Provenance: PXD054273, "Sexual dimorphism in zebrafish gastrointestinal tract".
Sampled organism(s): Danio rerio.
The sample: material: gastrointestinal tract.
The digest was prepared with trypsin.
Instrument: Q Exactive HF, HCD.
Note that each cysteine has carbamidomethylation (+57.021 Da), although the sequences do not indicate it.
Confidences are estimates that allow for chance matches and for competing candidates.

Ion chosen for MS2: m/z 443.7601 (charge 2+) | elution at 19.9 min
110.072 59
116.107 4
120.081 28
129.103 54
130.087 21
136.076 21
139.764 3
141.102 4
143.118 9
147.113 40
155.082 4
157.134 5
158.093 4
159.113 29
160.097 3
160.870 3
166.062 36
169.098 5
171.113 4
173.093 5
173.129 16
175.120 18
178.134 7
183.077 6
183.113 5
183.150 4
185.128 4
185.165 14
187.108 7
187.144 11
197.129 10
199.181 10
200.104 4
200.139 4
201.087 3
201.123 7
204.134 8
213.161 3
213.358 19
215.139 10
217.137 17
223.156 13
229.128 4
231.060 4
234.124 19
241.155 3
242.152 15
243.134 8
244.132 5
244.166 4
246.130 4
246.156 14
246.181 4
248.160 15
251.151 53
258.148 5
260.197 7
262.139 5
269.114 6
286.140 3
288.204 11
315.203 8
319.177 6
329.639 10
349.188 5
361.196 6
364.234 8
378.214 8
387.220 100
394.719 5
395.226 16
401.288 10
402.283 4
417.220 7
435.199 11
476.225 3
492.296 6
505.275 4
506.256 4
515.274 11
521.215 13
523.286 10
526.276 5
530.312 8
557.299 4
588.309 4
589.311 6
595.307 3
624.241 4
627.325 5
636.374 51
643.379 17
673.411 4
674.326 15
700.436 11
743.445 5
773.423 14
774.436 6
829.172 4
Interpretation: IHLQFTK (confidence 0.99)
Modified residues: none
Elemental formula: C42H67N11O10
Calculated monoisotopic mass: 885.5072 Da
Precursor error: -1.8 ppm
Share of listed intensity explained: 44%
Cleavages seen: 6 of 6
Measured neutral mass: 885.506 Da
Stretches of unproven order: none
Assignments: 387.220 is y6^2; 110.072 is imm(H); 129.103 is y1-18; 251.151 is b2; 636.374 is y5; 147.113 is y1; 120.081 is imm(F); 130.087 is y1-17; 395.226 is y3; 248.160 is y2; 773.423 is y6; 223.156 is a2; 523.286 is y4; 378.214 is y6-18^2; 364.234 is b3; 492.296 is b4; 526.276 is int. HLQF; 505.275 is y4-18; 506.256 is y4-17